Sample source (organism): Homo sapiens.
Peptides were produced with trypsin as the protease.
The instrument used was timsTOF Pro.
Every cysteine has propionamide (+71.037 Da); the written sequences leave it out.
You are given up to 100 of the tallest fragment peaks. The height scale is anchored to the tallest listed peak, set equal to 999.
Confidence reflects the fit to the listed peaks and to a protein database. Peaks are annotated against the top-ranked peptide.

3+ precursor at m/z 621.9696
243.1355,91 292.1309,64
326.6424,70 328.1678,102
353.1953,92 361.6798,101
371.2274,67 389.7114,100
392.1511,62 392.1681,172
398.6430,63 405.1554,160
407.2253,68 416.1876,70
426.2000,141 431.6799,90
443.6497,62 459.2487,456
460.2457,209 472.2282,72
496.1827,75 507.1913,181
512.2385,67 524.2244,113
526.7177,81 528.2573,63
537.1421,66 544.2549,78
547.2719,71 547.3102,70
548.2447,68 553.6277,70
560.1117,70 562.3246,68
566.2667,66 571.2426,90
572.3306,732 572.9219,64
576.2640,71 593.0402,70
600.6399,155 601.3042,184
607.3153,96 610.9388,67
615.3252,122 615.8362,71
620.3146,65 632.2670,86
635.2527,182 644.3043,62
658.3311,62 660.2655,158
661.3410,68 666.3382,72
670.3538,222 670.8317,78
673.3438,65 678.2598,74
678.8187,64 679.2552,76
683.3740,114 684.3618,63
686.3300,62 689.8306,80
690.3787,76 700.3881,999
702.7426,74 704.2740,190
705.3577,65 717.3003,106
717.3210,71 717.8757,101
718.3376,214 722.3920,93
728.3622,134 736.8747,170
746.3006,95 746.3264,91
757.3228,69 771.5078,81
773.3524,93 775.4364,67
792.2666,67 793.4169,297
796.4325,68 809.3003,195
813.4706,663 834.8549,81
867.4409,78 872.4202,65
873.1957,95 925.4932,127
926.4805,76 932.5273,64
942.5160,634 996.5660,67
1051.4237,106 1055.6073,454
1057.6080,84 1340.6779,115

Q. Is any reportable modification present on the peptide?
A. Yes. What should be reported: oxidation on M1.

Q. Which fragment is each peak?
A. y5+ at 700.3881, y4+ at 572.3306, y6+ at 813.4706, y7+ at 942.5160, y3+ at 459.2487, y8+ at 1055.6073, y12++ at 793.4169, y10-H2O++ at 670.3538, b6+ at 809.3003, b5+ at 635.2527, b4+ at 507.1913, b3+ at 392.1681, y11++ at 736.8747, precursor-CH4SO+++ at 600.6399, y11-NH3++ at 728.3622, y7-NH3+ at 925.4932, y9++ at 615.3252, y10-NH3+ at 1340.6779, y5-NH3+ at 683.3740, b8+ at 1051.4237, b3-CH4SO+ at 328.1678, LE internal at 243.1355, y10-NH3++ at 670.8317, b6-NH3+ at 792.2666

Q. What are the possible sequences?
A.
1. M(+15.99)MLDQCLELQLFHR [90%]
2. MM(+15.99)LDQCLELQLFHR [10%]

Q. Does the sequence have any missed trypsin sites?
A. Zero missed sites.